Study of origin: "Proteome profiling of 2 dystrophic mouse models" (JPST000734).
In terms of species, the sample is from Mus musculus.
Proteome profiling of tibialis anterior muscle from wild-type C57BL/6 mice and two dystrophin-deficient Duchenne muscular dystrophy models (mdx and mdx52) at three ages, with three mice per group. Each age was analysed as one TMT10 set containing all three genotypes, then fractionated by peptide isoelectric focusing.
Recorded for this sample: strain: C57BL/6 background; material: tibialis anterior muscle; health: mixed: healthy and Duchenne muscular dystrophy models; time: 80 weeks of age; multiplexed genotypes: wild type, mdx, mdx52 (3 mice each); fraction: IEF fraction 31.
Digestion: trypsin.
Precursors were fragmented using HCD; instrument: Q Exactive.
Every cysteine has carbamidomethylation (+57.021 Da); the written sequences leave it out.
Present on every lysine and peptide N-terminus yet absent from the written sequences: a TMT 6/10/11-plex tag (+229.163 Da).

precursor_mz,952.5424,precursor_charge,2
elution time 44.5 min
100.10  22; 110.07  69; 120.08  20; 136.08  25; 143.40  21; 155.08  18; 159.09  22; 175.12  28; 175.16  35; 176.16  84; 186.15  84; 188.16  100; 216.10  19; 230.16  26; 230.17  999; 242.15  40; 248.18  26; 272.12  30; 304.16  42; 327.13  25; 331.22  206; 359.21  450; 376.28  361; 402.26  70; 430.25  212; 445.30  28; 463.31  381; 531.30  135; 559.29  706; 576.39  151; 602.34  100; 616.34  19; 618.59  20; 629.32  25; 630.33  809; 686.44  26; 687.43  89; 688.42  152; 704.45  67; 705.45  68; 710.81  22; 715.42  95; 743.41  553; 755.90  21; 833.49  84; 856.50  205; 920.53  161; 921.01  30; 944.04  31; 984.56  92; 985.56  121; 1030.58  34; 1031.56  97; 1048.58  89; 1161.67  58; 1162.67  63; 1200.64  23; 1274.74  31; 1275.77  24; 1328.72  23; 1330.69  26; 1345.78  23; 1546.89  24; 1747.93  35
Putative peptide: EAEALIQSEQLSK, firm, 99%
Formula: C77[13C]8H144N18[15N]2O28
Precursor error: +1.8 ppm
Intensity explained: 83%
Bond coverage: 12 of 12
Neutral mass: 1903.070 Da
Order not fixed by the main ion series: none
Fragment assignments: y1+ at 376.28 | y2+ at 463.31 | y3+ at 576.39 | y4+ at 704.45 | y5+ at 833.49 | y6+ at 920.53 | y7+ at 1048.58 | y8+ at 1161.67 | b1+ at 359.21 | b2+ at 430.25 | b3+ at 559.29 | b4+ at 630.33 | b5+ at 743.41 | b6+ at 856.50 | b7+ at 984.56 | b9+ at 1200.64 | y2-H2O+ at 445.30 | y4-H2O+ at 686.44 | y4-NH3+ at 687.43 | y7-H2O+ at 1030.58 | y7-NH3+ at 1031.56 | a1+ at 331.22 | a2+ at 402.26 | a3+ at 531.30 | a4+ at 602.34 | a5+ at 715.42 | precursor-NH3++ at 944.04 | int. QS at 216.10 | int. IQ at 242.15 | int. AEA at 272.12 | tag ion at 230.17 | y8+ 13C at 1162.67